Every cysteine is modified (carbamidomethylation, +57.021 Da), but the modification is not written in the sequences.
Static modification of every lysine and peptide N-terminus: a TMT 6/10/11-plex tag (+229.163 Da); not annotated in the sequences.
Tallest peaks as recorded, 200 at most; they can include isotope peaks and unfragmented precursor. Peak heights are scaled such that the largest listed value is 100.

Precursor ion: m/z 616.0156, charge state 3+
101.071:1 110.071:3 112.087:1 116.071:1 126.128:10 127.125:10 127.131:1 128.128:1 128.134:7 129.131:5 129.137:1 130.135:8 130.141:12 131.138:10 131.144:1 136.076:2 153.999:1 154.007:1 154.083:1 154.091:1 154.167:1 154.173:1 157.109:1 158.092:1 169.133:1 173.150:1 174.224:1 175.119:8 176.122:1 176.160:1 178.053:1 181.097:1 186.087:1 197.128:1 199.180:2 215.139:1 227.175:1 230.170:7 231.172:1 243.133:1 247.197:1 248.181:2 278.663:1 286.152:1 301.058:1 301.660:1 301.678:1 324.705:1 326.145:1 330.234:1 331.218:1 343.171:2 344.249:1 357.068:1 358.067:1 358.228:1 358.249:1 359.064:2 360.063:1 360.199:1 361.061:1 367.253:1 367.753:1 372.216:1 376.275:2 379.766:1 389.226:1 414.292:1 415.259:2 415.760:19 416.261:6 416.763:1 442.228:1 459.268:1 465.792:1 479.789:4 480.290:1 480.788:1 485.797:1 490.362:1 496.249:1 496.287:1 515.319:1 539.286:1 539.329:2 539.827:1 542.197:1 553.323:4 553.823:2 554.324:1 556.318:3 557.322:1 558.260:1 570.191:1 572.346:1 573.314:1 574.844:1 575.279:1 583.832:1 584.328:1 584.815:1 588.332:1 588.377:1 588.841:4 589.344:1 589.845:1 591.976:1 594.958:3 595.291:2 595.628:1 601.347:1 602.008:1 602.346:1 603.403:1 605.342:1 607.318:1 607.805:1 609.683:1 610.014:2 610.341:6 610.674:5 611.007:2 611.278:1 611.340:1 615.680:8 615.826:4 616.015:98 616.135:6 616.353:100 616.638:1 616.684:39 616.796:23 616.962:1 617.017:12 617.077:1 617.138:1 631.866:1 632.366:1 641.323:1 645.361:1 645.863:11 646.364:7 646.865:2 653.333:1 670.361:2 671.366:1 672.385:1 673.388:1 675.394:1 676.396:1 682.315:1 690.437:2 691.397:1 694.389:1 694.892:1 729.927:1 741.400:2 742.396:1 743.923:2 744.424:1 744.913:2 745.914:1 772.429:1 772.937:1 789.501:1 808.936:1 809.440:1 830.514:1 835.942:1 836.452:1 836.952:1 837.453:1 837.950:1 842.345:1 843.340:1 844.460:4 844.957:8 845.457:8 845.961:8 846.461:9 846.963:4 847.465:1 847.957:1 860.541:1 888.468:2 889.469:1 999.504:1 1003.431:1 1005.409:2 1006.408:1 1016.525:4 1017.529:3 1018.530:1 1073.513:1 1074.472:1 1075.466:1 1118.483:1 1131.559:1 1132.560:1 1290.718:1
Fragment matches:
175.119 → y1
360.199 → y3
459.268 → y4
556.318 → y5
278.663 → y5++
670.361 → y6
741.400 → y7
888.468 → y8
1016.525 → y9
1131.559 → y10
744.913 → y11++
358.228 → b1
358.249 → b2++
830.514 → b3
415.760 → b3++
479.789 → b4++
553.323 → b5++
588.841 → b6++
1290.718 → b7
645.863 → b7++
694.389 → b8++
743.923 → b9++
772.429 → b10++
157.109 → y1-H2O
158.092 → y1-NH3
286.152 → y2-NH3
343.171 → y3-NH3
653.333 → y6-NH3
999.504 → y9-NH3
330.234 → a1
610.014 → precursor-H2O+++
610.341 → precursor-NH3+++
616.015 → precursor+++
169.133 → internal PV-CO
186.087 → internal AN
197.128 → internal PV
601.347 → internal KDQ
101.071 → immonium Q
112.087 → immonium R-NH3
230.170 → intact tag
126.128 → tag reporter
127.125 → tag reporter
127.131 → tag reporter
128.128 → tag reporter
128.134 → tag reporter
129.131 → tag reporter
129.137 → tag reporter
130.135 → tag reporter
130.141 → tag reporter
131.138 → tag reporter
131.144 → tag reporter
176.122 → y1 13C
231.172 → intact tag 13C
416.261 → b3++ 13C
416.763 → b3++ 13C2
480.290 → b4++ 13C
480.788 → b4++ 13C2
553.823 → b5++ 13C
554.324 → b5++ 13C2
557.322 → y5 13C
589.344 → b6++ 13C
589.845 → b6++ 13C2
610.674 → precursor-NH3+++ 13C
611.007 → precursor-NH3+++ 13C2
611.340 → precursor-NH3+++ 13C3
616.353 → precursor+++ 13C
616.684 → precursor+++ 13C2
617.017 → precursor+++ 13C3
646.364 → b7++ 13C
646.865 → b7++ 13C2
671.366 → y6 13C
694.892 → b8++ 13C
744.424 → b9++ 13C
772.937 → b10++ 13C
889.469 → y8 13C
1017.529 → y9 13C
1018.530 → y9 13C2
1132.560 → y10 13C
Candidates, best first: {"QKDQFANPVGQR": 0.99}
Chemical formula: C75[13C]8H134N22[15N]2O23
Theoretical neutral mass: 1845.0263 Da
Precursor mass error: -0.7 ppm
Species: Oceanidesulfovibrio marinus
Observed mass: 1845.025 Da
Order not fixed by the main ion series: none

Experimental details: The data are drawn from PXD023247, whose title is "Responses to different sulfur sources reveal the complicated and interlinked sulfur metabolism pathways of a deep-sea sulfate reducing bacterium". The origin of the sample is Oceanidesulfovibrio marinus. The sample: run type: fraction series; strain: CS1; material: cells. Proteins were subjected to digestion with trypsin. The mass spectrometer used was Q Exactive Plus, with HCD as the fragmentation method.